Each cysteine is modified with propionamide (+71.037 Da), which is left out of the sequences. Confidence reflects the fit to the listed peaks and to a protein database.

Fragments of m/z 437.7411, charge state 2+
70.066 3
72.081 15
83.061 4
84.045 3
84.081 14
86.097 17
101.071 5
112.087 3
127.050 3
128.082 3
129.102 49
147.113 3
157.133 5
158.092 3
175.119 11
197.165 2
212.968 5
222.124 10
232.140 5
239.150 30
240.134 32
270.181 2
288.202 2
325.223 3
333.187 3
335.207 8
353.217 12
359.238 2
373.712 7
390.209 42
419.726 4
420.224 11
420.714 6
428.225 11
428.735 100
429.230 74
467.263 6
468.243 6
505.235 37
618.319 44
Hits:
- QKLDGTGR	high, 99%
Molecular formula: C35H63N13O13
Error: +0.9 ppm
Share of listed intensity explained: 75%
Backbone bonds with an ion: 7 of 7
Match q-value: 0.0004
Protein match: Low-density lipoprotein receptor-related protein 2 (LRP2, F1N6H1)
Precursor neutral mass: 873.468 Da
Peak labels: 428.735 [parent-H2O++]; 429.230 [parent-NH3++]; 618.319 [y6]; 390.209 [y4]; 505.235 [y5]; 240.134 [b2-NH3]; 239.150 [b2-H2O]; 86.097 [Imm-L/I]; 84.081 [Imm-K-NH3]; 353.217 [b3-NH3]; 175.119 [y1]; 373.712 [y7++]; 467.263 [b4-H2O]; 468.243 [b4-NH3]; 101.071 [a1]; 232.140 [y2]; 158.092 [y1-NH3]; 84.045 [Imm-Q-NH3]; 333.187 [y3]; 112.087 [Imm-R-NH3]

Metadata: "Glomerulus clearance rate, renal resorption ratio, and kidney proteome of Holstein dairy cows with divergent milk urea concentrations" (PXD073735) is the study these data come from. Sample species: Bos taurus. Sample conditions: strain: German Holstein; material: kidney cortex and medulla; medium: total mixed ration, 15% crude protein. Proteolysis was carried out with trypsin. Acquisition was done on Q Exactive HF.